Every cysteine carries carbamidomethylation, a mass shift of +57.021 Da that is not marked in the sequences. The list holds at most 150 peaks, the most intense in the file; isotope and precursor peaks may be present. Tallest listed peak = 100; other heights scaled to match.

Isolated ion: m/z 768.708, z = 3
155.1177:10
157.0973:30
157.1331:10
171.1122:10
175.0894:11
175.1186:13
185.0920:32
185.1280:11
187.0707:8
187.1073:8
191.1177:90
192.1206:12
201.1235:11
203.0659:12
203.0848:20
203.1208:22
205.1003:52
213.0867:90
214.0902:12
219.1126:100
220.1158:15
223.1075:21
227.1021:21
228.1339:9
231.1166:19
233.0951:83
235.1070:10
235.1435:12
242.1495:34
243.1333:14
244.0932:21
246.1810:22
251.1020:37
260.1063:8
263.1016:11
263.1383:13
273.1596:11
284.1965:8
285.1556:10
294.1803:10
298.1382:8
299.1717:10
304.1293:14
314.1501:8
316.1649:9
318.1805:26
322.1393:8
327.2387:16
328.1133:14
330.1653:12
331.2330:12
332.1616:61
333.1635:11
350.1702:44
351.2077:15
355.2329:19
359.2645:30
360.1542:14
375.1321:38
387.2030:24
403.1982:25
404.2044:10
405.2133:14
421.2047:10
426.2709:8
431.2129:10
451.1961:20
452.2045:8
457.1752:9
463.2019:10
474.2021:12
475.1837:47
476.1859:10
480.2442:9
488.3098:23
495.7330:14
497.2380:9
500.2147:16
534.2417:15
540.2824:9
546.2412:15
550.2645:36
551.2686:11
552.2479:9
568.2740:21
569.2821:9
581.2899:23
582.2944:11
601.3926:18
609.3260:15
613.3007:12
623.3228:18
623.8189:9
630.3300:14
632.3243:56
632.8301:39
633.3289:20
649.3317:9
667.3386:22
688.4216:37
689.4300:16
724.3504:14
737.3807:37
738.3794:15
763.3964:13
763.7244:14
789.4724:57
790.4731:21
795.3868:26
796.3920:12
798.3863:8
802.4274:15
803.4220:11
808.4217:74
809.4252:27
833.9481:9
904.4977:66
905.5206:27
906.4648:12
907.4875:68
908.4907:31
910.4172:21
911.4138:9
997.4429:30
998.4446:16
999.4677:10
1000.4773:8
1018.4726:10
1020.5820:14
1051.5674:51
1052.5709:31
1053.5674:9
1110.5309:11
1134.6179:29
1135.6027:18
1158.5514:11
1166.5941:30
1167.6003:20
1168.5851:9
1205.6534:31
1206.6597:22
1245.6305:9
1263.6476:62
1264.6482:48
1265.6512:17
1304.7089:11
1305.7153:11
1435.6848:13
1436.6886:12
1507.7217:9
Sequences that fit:
1. AFVSYVMAGDPDFDTSLELVK (confident, 99%)
PTMs: none; Calculated mass: 2303.1032 Da; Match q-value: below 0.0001; Neutral mass: 2303.102 Da
Marked peaks:
- 191.1177: a2
- 192.1206: a2 M+1
- 219.1126: b2
- 220.1158: b2 M+1
- 244.0932: int. AGD
- 246.1810: y2
- 260.1063: int. MAG
- 318.1805: b3
- 328.1133: int. DPD
- 330.1653: int. SLE
- 350.1702: int. VSY
- 359.2645: y3
- 360.1542: int. PDF
- 375.1321: int. MAGD
- 387.2030: b4-H2O
- 405.2133: b4
- 431.2129: int. TSLE
- 475.1837: int. DPDF
- 476.1859: int. DPDF M+1
- 488.3098: y4
- 497.2380: int. FVSY
- 540.2824: a5
- 550.2645: b5-H2O
- 551.2686: b5-H2O M+1
- 568.2740: b5
- 569.2821: b5 M+1
- 601.3926: y5
- 623.3228: y11-H2O 2+
- 623.8189: y11-H2O 2+ M+1
- 632.3243: y11 2+
- 632.8301: y11 2+ M+1
- 633.3289: y11 2+ M+2
- 649.3317: b6-H2O
- 667.3386: b6
- 688.4216: y6
- 689.4300: y6 M+1
- 789.4724: y7
- 790.4731: y7 M+1
- 798.3863: b7
- 904.4977: y8
- 1051.5674: y9
- 1052.5709: y9 M+1
- 1053.5674: y9 M+2
- 1166.5941: y10
- 1167.6003: y10 M+1
- 1245.6305: y11-H2O
- 1263.6476: y11
- 1264.6482: y11 M+1
- 1265.6512: y11 M+2
- 1435.6848: y13
- 1436.6886: y13 M+1
Looks chimeric with: TMVANLVAGVTEGFK [z=2] - b2 233.0951, y2 294.1803, b3 332.1616, b4 403.1982, y4 480.2442, y5 581.2899, b6 630.3300, y7 737.3807, y8 808.4217, y9 907.4875, y11 1134.6179, y12 1205.6534

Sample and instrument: The study's record names Alteromonas macleodii and Ruegeria pomeroyi DSS-3. Protease: trypsin. The measurements were made on Orbitrap Fusion.